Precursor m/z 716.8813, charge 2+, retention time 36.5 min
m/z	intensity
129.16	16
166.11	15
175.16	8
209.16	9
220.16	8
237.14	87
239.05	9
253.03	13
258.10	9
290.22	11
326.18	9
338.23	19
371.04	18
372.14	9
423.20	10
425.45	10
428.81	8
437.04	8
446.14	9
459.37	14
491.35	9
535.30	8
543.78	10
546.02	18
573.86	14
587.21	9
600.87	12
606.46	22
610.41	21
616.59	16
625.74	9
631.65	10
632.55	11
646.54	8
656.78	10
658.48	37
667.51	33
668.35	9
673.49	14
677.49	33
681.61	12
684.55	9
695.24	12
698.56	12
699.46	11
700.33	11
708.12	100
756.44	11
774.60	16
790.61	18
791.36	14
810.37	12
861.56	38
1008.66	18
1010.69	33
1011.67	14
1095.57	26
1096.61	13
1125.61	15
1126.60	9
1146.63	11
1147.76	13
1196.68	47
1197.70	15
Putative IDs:
1. VHTSFALAATTTGR (99%)
Precursor mass error: +0.7 ppm | Explained intensity: 50% | Backbone bonds with an ion: 10 of 13 | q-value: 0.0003 | From protein: DNA polymerase I (polA, A0A1S1P3R8) | Taxon: Methylorubrum extorquens | Observed mass: 1431.748 Da | Residues whose order the peaks leave open: T10-G13
Fragment annotation: 175.16 -> y1, 209.16 -> a2, 237.14 -> b2, 338.23 -> b3, 425.45 -> b4, 535.30 -> y5, 606.46 -> y6, 658.48 -> y13-H2O 2+, 667.51 -> y13 2+, 677.49 -> y7, 708.12 -> precursor-H2O 2+, 756.44 -> b7, 790.61 -> y8, 861.56 -> y9, 1008.66 -> y10, 1095.57 -> y11, 1096.61 -> y11 M+1, 1196.68 -> y12, 1197.70 -> y12 M+1

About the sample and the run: The sample was sourced from Methylorubrum extorquens PA1. Experimental condition: strain: PA1; material: bacterial cells. For digestion, trypsin was used. Fragmentation was carried out by HCD, with Orbitrap Fusion as the instrument. The fragment scans are low resolution (about ±0.5 m/z).